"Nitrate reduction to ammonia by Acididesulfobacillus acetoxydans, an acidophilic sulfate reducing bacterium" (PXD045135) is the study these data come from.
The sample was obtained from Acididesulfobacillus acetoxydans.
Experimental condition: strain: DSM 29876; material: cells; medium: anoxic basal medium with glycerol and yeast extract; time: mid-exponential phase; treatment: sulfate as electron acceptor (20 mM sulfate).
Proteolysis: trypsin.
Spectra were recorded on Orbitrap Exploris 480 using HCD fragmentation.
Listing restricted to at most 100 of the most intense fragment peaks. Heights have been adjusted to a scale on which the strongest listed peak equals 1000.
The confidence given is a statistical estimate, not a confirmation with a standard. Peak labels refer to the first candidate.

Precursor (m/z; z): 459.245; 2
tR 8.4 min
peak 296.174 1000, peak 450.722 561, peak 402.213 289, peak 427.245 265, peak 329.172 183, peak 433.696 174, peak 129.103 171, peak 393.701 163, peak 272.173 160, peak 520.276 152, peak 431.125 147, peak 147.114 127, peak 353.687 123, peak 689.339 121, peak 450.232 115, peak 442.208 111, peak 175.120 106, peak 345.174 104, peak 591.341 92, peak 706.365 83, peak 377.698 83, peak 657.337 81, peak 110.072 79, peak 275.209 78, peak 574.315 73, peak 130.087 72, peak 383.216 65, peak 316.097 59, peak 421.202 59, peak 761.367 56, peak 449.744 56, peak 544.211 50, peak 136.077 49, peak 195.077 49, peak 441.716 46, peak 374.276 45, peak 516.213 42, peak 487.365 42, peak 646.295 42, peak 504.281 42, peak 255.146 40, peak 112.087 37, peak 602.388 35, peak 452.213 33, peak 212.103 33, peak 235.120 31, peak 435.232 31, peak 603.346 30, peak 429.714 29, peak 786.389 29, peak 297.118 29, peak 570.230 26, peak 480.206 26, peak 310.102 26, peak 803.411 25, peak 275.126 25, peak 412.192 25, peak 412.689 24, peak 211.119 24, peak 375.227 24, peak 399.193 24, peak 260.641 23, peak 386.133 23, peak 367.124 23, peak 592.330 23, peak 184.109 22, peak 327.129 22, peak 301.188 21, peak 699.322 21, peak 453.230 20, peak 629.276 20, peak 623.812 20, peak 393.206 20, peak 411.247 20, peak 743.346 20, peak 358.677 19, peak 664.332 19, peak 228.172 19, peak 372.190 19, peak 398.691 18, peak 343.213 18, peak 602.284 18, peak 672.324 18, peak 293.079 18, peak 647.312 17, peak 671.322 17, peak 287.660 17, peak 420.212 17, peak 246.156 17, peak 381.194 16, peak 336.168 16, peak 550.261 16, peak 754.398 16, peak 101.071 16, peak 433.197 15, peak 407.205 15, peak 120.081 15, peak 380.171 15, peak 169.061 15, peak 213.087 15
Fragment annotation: 147.114 = y1 +K, 275.209 = y2 +K, 374.276 = y3 +V, 487.365 = y4 +L, 602.388 = y5 +D, 169.061 = b2 +(-17.03)-QG, 316.097 = b3 +M(+15.99), 431.125 = b4 +D, 544.211 = b5 +L, 129.103 = y1-H2O, 130.087 = y1-NH3, 367.124 = b4-CH4SO, 516.213 = a5, 427.245 = precursor-CH4SO 2+, 450.232 = precursor-H2O 2+, 450.722 = precursor-NH3 2+, 101.071 = imm(Q)
Assignment: (-17.03)-QGM(+15.99)DLVKK
Estimated probability: 0.99
Alternatives: none
Formula: C39H68N10O13S; Calculated mass: 916.4688 Da; Matched intensity: 28%; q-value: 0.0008; Source protein: PrkA serine protein kinase C-terminal domain (DEACI_1900, A0A8S0XBH5); Observed mass: 916.475 Da; Stretches of unproven order: Q1-G2